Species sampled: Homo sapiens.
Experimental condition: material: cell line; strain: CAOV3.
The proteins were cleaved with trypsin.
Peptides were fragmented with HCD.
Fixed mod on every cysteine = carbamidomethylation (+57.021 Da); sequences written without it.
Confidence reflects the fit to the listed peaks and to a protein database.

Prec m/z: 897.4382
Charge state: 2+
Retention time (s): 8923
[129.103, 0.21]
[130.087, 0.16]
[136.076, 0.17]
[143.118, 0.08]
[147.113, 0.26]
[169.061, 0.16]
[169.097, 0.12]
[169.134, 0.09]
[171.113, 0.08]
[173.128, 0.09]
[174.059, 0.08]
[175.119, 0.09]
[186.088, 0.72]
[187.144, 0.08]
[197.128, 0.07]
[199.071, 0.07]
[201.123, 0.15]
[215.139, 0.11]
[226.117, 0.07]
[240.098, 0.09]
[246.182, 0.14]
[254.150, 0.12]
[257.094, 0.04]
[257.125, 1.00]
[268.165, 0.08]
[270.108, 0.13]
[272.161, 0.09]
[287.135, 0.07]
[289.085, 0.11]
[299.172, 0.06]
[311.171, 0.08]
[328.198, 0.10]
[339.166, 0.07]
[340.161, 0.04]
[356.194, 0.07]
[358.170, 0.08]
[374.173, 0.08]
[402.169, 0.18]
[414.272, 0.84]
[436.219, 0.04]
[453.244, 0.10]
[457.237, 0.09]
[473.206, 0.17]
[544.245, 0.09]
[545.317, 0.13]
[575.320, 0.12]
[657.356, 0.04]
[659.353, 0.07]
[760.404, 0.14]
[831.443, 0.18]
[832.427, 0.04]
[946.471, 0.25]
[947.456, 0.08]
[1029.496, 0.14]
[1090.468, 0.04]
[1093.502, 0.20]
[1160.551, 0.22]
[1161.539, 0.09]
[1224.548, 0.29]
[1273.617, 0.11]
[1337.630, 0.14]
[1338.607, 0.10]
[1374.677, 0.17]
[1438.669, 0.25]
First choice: GQAVTLMM(+15.99)DATNMPAVK, 0.98
Modified residues: oxidation on M8 | Monoisotopic mass: 1792.8522 Da | Precursor mass error: +5.4 ppm | Share of listed intensity explained: 75% | Cleavages seen: 14 of 16 | Source protein: Squalene synthase (FDFT1, P37268) | Protein positions: 319-335
Marked peaks: 147.113 -> y1; 246.182 -> y2; 414.272 -> y4; 545.317 -> y5; 659.353 -> y6; 760.404 -> y7; 831.443 -> y8; 946.471 -> y9; 1093.502 -> y10; 1224.548 -> y11; 1337.630 -> y12; 1438.669 -> y13; 186.088 -> b2; 257.125 -> b3; 356.194 -> b4; 457.237 -> b5; 129.103 -> y1-H2O; 130.087 -> y1-NH3; 1160.551 -> y11-CH4SO; 1374.677 -> y13-CH4SO; 169.061 -> b2-NH3; 240.098 -> b3-NH3; 339.166 -> b4-NH3; 328.198 -> a4; 143.118 -> int AV-CO; 169.097 -> int PA; 171.113 -> int AV; 173.128 -> int VT-CO; 187.144 -> int TL-CO; 197.128 -> int TL-H2O; 201.123 -> int VT; 215.139 -> int TL; 254.150 -> int AVT-H2O; 268.165 -> int PAV; 272.161 -> int AVT; 287.135 -> int ATN; 299.172 -> int QAV